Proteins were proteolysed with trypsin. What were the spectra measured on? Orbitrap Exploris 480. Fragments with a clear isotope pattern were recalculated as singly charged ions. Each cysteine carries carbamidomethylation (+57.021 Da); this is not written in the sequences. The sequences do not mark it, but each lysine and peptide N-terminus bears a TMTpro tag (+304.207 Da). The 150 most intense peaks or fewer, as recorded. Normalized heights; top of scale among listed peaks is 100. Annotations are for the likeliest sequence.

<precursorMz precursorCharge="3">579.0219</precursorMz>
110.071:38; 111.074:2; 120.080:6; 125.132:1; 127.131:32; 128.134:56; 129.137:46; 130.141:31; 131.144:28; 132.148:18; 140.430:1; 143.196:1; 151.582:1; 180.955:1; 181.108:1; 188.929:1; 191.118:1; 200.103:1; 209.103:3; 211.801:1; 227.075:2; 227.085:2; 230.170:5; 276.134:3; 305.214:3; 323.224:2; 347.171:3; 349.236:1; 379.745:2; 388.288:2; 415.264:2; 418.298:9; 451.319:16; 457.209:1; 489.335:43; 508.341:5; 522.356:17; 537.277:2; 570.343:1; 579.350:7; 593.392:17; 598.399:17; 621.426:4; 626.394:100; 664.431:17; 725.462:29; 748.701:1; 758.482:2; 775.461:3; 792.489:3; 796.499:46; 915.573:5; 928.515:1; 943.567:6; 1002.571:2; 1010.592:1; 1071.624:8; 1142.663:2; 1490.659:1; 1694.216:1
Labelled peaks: 451.319 -> y1 +K | 522.356 -> y2 +A | 593.392 -> y3 +A | 664.431 -> y4 +A | 792.489 -> y5 +Q | 1010.592 -> y7 +AF | 418.298 -> b1 +I | 489.335 -> b2 +A | 626.394 -> b3 +H | 725.462 -> b4 +V | 796.499 -> b5 +A | 943.567 -> b6 +F | 1071.624 -> b7 +Q | 1142.663 -> b8 +A | 775.461 -> y5-NH3 | 598.399 -> a3 | 915.573 -> a6 | 181.108 -> int AH-CO | 200.103 -> int QA | 209.103 -> int AH | 276.134 -> int FQ | 347.171 -> int AFQ | 110.071 -> imm H | 120.080 -> imm F | 305.214 -> tag ion | 127.131 -> tag reporter | 128.134 -> tag reporter | 129.137 -> tag reporter | 130.141 -> tag reporter | 131.144 -> tag reporter | 132.148 -> tag reporter | 111.074 -> imm H iso1
Likeliest peptide: IAHVAFQAAAK (prob. 99%)
Theoretical neutral mass: 1734.0438 Da
Share of listed intensity explained: 92%
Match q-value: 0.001
Precursor neutral mass: 1734.044 Da
Order taken from the database: none